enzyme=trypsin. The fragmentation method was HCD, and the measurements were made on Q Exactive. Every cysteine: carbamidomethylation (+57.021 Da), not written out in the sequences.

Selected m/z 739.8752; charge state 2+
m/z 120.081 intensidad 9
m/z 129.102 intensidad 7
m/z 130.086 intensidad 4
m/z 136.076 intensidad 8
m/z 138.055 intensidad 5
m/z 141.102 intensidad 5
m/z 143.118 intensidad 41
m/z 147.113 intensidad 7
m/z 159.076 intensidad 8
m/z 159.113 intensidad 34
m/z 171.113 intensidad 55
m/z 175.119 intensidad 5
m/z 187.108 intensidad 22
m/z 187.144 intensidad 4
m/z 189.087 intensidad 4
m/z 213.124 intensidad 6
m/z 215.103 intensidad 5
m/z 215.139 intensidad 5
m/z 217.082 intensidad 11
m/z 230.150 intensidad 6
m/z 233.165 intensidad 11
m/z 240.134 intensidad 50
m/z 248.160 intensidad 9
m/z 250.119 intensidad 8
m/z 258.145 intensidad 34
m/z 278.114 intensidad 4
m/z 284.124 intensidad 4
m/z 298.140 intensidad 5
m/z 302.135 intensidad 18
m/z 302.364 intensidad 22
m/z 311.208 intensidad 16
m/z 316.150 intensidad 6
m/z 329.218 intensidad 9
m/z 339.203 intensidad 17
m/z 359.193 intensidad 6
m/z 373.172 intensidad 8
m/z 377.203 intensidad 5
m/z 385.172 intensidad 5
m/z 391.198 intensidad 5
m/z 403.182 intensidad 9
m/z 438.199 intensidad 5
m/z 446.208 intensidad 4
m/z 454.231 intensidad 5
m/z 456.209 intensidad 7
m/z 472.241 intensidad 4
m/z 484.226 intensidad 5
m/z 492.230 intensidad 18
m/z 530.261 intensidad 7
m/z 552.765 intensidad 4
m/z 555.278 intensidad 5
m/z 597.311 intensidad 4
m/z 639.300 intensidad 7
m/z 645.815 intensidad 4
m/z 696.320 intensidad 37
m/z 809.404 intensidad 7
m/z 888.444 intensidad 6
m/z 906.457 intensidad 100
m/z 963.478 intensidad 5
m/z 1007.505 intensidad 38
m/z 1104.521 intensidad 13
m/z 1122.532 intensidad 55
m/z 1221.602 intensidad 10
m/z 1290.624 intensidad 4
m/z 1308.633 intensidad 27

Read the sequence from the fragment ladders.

The precursor, m/z 739.8752 with charge state 2+, has neutral mass 1477.736 Da.

y ions in order from the C-terminus, measured from water plus a proton (19.018):
y1 147.113: +128.095 = K
y2 248.160: +101.047 = T
y3 377.203: +129.043 = E
y4 492.230: +115.027 = D
y5 639.300: +147.070 = F
y6 696.320: +57.020 = G
y7 809.404: +113.084 = L/I
y8 906.457: +97.053 = P
y9 1007.505: +101.048 = T
y10 1122.532: +115.027 = D
y11 1221.602: +99.070 = V
y12 1308.633: +87.031 = S
Step from the last y ion to MH+: 170.11 = a gap consistent with A + V, or G + L/I

The b series goes from the N-terminus, and its starting value is a proton (1.007):
b2 171.113: +170.106 = a gap consistent with A + V, or G + L/I
b3 258.145: +87.032 = S
b5 472.241: +214.096 = a gap consistent with D + V

That gives [170.106 Da]SVDTPLGFDETK; these steps do not settle the rest. Read L as L or I.

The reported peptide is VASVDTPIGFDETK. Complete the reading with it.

- VA: calculated 170.106, observed 170.106
The peptide's calculated mass is 1477.730 Da.

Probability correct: 99%
Assignments: 906.457 (y8) | 1122.532 (y10) | 171.113 (b2) | 240.134 (b3-18) | 143.118 (a2) | 1007.505 (y9) | 696.320 (y6) | 258.145 (b3) | 159.113 (int(SV-28)) | 1308.633 (y12) | 187.108 (int(SV)) | 302.135 (int(SVD)) | 492.230 (y4) | 339.203 (b4-18) | 1104.521 (y10-18) | 217.082 (int(DT)) | 1221.602 (y11) | 403.182 (int(SVDT)) | 248.160 (y2) | 120.081 (F immonium) | 373.172 (int(ASVD)) | 159.076 (int(AS)) | 809.404 (y7) | 147.113 (y1) | 639.300 (y5) | 129.102 (y1-18) | 530.261 (int(PIGFD)) | 230.150 (a3) | 316.150 (int(VDT)) | 888.444 (y8-18) | 359.193 (y3-18) | 298.140 (int(VDT-18)) | 377.203 (y3) | 555.278 (b6-18) | 454.231 (b5-18) | 215.103 (int(VD)) | 284.124 (int(SVD-18)) | 552.765 (y10-18^2) | 1290.624 (y12-18) | 130.086 (y1-17) | 472.241 (b5) | 645.815 (y12-18^2) | 189.087 (int(DT-28))